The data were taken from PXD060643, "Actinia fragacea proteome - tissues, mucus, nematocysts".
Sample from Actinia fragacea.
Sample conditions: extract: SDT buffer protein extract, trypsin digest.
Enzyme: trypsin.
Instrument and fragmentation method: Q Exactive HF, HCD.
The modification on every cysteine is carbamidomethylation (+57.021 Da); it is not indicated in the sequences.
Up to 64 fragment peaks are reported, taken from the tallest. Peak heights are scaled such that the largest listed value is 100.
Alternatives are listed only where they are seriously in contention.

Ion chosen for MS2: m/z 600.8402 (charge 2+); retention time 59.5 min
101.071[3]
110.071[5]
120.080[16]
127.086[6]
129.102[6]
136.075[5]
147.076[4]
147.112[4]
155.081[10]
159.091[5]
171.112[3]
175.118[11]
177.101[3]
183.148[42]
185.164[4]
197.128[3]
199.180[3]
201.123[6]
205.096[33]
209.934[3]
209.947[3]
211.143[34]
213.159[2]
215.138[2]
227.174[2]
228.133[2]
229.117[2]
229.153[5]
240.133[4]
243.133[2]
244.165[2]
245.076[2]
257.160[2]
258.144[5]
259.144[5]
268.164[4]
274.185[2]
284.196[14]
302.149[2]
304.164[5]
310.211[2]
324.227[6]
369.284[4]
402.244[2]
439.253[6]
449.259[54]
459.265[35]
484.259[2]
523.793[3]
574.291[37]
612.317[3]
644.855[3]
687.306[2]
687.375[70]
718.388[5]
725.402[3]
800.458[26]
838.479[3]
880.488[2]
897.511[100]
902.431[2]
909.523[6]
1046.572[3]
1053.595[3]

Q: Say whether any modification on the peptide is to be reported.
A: No, nothing to report.

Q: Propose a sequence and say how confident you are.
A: FGVPLLDGGAVR [confident]

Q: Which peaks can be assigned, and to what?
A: 120.080 -> F immonium | 171.112 -> int. AV | 175.118 -> y1 | 177.101 -> a2 | 183.148 -> int. PL-CO | 197.128 -> int. VP | 199.180 -> int. LL-CO | 201.123 -> int. LD-CO | 205.096 -> b2 | 211.143 -> int. PL | 227.174 -> int. LL | 228.133 -> int. GAV | 229.117 -> int. LD | 257.160 -> y2-NH3 | 274.185 -> y2 | 304.164 -> b3 | 310.211 -> int. VPL | 324.227 -> int. PLL | 402.244 -> y4 | 439.253 -> int. PLLD | 449.259 -> y9 2+ | 459.265 -> y5 | 574.291 -> y6 | 687.375 -> y7 | 800.458 -> y8 | 880.488 -> y9-NH3 | 897.511 -> y9 | 1053.595 -> y11

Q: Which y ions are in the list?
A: y1, y2, y4, y5, y6, y7, y8, y9 and y11.